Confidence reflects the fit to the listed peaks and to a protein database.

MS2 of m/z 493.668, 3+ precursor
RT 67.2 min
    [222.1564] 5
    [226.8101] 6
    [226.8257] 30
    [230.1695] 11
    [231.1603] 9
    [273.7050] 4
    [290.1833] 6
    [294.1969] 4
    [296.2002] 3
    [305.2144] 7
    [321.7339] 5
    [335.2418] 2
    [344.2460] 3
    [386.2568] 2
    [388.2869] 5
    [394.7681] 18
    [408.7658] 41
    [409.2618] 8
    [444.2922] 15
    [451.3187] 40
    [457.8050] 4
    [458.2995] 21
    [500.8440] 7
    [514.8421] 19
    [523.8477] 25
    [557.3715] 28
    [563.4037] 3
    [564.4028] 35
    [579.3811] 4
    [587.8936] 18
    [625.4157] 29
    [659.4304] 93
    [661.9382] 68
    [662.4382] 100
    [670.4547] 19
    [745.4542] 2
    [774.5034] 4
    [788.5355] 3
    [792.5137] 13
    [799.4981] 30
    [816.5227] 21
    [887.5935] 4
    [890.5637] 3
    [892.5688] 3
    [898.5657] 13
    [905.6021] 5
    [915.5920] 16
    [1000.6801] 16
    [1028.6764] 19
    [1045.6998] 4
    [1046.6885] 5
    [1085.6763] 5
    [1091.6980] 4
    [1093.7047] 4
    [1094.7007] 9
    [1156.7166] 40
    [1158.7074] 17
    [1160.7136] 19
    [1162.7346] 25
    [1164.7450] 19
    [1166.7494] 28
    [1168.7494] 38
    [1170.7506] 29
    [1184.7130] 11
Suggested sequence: [+304.2071]-RLIEVLK[+304.2071]
Probability correct: 0.85
Runners-up: [+304.2071]-RILEVLK[+304.2071] (prob. 0.10)
The sequence fits with Ile and with Leu.
PTMs: a TMTpro tag on the N-terminus and a TMTpro tag on K7; Chemical formula: C56[13C]14H125N13[15N]4O16; Share of listed intensity explained: 35%; Bonds covered: 6 of 6; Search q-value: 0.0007; Protein match: ATP synthase subunit alpha (atpA, Q6MGM5); Species: Bdellovibrio bacteriovorus; Residues whose order the peaks leave open: none
Interpreted peaks (first sequence):
408.7658	b_4 2+
451.3187	y_1
564.4028	y_2
799.4981	b_4-NH3
557.3715	b_2-NH3
816.5227	b_4
458.2995	b_5 2+
514.8421	b_6 2+
1028.6764	b_6
670.4547	b_3-NH3
1000.6801	a_6
915.5920	b_5
444.2922	y_5-H2O 2+
898.5657	b_5-NH3
792.5137	y_4
231.1603	b_1 2+
500.8440	y_6-H2O 2+
305.2144	cleaved tag
905.6021	y_5
774.5034	y_4-H2O
887.5935	y_5-H2O
344.2460	b_3 2+
335.2418	b_3-H2O 2+

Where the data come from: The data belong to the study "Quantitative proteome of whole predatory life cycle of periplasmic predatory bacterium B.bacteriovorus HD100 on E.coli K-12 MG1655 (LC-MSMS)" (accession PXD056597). The sample was sourced from Bdellovibrio bacteriovorus HD100. The sample: strain: HD100 and K-12 MG1655; material: cell pellet; genotype: wild type; medium: Ca/HEPES buffer. Protein cleavage by trypsin. Acquired on Orbitrap Fusion Lumos.